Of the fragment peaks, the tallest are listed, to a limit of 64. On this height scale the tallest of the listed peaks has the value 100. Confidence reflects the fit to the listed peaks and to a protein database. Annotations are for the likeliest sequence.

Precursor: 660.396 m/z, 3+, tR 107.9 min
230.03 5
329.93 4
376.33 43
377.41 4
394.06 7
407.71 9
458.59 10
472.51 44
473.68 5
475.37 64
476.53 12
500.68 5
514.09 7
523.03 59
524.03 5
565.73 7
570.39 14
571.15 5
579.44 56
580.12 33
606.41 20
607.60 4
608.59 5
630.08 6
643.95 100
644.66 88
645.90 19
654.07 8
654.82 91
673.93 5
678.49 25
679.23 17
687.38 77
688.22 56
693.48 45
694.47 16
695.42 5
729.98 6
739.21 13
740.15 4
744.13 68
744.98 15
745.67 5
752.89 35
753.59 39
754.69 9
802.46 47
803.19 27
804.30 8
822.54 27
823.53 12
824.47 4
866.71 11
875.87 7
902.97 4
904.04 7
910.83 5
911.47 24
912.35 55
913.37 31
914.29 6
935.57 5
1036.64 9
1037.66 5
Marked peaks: 376.33 (y1 +K(tmt)), 475.37 (y2 +V), 606.41 (y3 +M), 693.48 (y4 +S), 822.54 (y5 +E), 935.57 (y6 +L), 1036.64 (y7 +T), 407.71 (b3^2 +(tmt)-K(tmt)VQ), 472.51 (b4^2 +E), 523.03 (b5^2 +T), 579.44 (b6^2 +L), 643.95 (b7^2 +E), 687.38 (b8^2 +S), 752.89 (b9^2 +M), 802.46 (b10^2 +V), 570.39 (b6-H2O^2), 678.49 (b8-H2O^2), 744.13 (b9-H2O^2), 654.82 (precursor-H2O^3), 377.41 (y1 13C), 476.53 (y2 13C), 607.60 (y3 13C), 694.47 (y4 13C), 823.53 (y5 13C), 1037.66 (y7 13C)
Peptide call: (tmt)-K(tmt)VQETLESMVK(tmt)
Reliability: 99%
Calculated mass: 1978.1741 Da; Bonds covered: 8 of 10; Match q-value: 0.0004; From protein: 5'-nucleotidase (NT5C3B, A0A671XPD1); Observed mass: 1978.166 Da

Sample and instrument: The sample was sourced from Sparus aurata. Proteins were subjected to digestion with trypsin. The fragments were produced by CID. Fragment masses are of low resolution, good to about 0.5 m/z.